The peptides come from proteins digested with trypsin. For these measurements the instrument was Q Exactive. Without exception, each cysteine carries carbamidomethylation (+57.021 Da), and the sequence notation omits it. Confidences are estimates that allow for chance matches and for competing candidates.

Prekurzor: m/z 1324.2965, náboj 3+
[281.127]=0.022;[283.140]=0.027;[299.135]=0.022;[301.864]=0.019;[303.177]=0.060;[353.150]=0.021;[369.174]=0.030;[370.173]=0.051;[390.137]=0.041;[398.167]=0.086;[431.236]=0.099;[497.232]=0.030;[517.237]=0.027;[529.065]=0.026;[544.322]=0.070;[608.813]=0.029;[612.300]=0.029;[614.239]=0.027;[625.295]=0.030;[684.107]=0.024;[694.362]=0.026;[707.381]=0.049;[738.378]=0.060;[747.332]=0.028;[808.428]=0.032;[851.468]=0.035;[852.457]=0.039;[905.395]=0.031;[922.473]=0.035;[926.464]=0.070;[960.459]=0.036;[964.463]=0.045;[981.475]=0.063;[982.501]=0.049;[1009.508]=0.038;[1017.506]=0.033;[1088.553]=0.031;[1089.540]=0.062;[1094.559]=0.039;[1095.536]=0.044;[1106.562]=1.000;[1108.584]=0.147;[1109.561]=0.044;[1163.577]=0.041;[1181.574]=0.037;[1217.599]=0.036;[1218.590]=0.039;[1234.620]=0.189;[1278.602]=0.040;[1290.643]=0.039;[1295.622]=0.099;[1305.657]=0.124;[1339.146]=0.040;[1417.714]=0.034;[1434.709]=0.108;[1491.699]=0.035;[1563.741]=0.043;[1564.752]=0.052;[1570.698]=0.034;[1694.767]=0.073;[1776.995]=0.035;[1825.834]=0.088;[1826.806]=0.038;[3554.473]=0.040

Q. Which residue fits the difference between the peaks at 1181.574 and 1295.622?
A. The step is 114.048; asparagine (N) has residue mass 114.043 and matches it.

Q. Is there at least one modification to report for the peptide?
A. Nope.

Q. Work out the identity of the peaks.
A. 1106.562 y9+ | 1234.620 y10+ | 1305.657 y11+ | 1434.709 y12+ | 431.236 y3+ | 1295.622 b13+ | 1825.834 y15+ | 398.167 int. PGQD | 1694.767 y14+ | 544.322 y4+ | 981.475 b10+ | 1089.540 y9-NH3+ | 303.177 y2+ | 1564.752 y13+ 13C | 370.173 b4+ | 707.381 y5+ | 1563.741 y13+ | 1163.577 b12-H2O+ | 390.137 int. MEE | 1278.602 b13-NH3+ | 1009.508 y8+ | 1181.574 b12+ | 1217.599 y10-NH3+ | 922.473 y7+ | 1017.506 y17-H2O++ | 808.428 y6+ | 1088.553 y9-H2O+ | 625.295 int. PVGDQQ | 612.300 int. PGQDTL | 608.813 y10-H2O++ | 283.140 int. PGQ | 299.135 b3+ | 281.127 b3-H2O+ | 353.150 b4-NH3+

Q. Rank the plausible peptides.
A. NSPAPGQDTLSLNPVGDQQLLMMEEAQPSNTYIQQR
Probability correct: 99%